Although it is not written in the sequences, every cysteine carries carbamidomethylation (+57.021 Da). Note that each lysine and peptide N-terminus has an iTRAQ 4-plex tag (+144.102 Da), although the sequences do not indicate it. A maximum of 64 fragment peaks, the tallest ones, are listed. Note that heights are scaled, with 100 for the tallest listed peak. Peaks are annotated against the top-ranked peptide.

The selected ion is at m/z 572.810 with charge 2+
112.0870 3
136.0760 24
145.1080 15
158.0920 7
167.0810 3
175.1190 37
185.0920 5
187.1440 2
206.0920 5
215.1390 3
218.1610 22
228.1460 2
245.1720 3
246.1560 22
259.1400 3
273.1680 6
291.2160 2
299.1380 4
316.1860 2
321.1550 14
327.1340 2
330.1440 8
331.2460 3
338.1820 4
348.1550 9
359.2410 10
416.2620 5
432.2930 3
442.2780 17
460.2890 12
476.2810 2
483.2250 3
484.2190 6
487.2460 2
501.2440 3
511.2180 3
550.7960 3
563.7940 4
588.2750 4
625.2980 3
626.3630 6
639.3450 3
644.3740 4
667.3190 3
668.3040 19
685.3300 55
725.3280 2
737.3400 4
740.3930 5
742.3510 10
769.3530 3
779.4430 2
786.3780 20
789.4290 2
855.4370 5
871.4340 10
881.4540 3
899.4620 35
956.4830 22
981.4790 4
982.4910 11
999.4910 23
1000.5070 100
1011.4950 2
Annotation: 175.1190 -> y_1 | 338.1820 -> y_2 | 501.2440 -> y_3 | 588.2750 -> y_4 | 685.3300 -> y_5 | 786.3780 -> y_6 | 899.4620 -> y_7 | 246.1560 -> b_1 | 359.2410 -> b_2 | 460.2890 -> b_3 | 644.3740 -> b_5 | 158.0920 -> y_1-NH3 | 321.1550 -> y_2-NH3 | 484.2190 -> y_3-NH3 | 667.3190 -> y_5-H2O | 668.3040 -> y_5-NH3 | 769.3530 -> y_6-NH3 | 881.4540 -> y_7-H2O | 442.2780 -> b_3-H2O | 626.3630 -> b_5-H2O | 789.4290 -> b_6-H2O | 218.1610 -> a_1 | 331.2460 -> a_2 | 432.2930 -> a_3 | 167.0810 -> PS-H2O internal | 185.0920 -> PS internal | 187.1440 -> LT-CO internal | 215.1390 -> LT internal | 299.1380 -> YY-CO internal | 327.1340 -> YY internal | 330.1440 -> PSY-H2O internal | 348.1550 -> PSY internal | 511.2180 -> PSYY internal | 112.0870 -> imm. R-NH3 | 136.0760 -> imm. Y | 145.1080 -> cleaved tag
Best match: TLTPSYYR
Confidence in the match: 99%
Mods: only the fixed ones
Calculated monoisotopic mass: 1143.6046 Da
Backbone bonds with an ion: 7 of 7
Protein match: Ras-related protein Rab-18 (Rab18, P35293)
Organism: Mus musculus
Precursor neutral mass: 1143.605 Da

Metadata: Species: Mus musculus. Experimental condition: material: sperm; itraq mix: Cmtm4 knockout and wild type. The peptides come from proteins digested with trypsin. Instrument | Q Exactive.